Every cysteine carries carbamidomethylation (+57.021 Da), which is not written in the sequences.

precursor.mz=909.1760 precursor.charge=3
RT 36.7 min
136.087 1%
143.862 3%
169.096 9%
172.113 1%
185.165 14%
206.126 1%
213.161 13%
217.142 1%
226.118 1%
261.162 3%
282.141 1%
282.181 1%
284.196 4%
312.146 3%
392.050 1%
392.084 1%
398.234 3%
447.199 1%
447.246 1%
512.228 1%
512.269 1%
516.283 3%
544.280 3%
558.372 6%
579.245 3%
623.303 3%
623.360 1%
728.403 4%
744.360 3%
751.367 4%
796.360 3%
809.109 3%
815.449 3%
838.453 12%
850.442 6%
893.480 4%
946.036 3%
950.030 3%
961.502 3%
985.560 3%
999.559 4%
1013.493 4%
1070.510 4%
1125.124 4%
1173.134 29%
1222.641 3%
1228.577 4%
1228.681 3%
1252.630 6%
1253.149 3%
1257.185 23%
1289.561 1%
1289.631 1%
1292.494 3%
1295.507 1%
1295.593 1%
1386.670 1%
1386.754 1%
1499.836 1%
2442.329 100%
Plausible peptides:
  LVAPPSYVLNTQTLDKEQGIAILNK [0.90]
Mods: none; Formula: C123H205N31O38; Monoisotopic mass: 2724.5062 Da; Intensity explained: 66%; Bond coverage: 8 of 24; Organism: Actinidia chinensis; Precursor neutral mass: 2724.506 Da; Order not shown by the fragments: L1-V2, P5-Y7, N10-L14, D15-K16, E17-K25
Annotation: 2442.329 [y22] | 1173.134 [y21(2+)] | 1257.185 [y23(2+)] | 185.165 [a2] | 213.161 [b2] | 838.453 [y23(3+)] | 169.096 [int AP] | 284.196 [b3] | 728.403 [b7] | 893.480 [y16(2+)] | 999.559 [y18(2+)] | 950.030 [y17(2+)] | 985.560 [y9] | 1228.681 [y11]

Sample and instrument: This sample is of Actinidia chinensis origin. The protease here was trypsin. Analysis was carried out on TripleTOF 6600.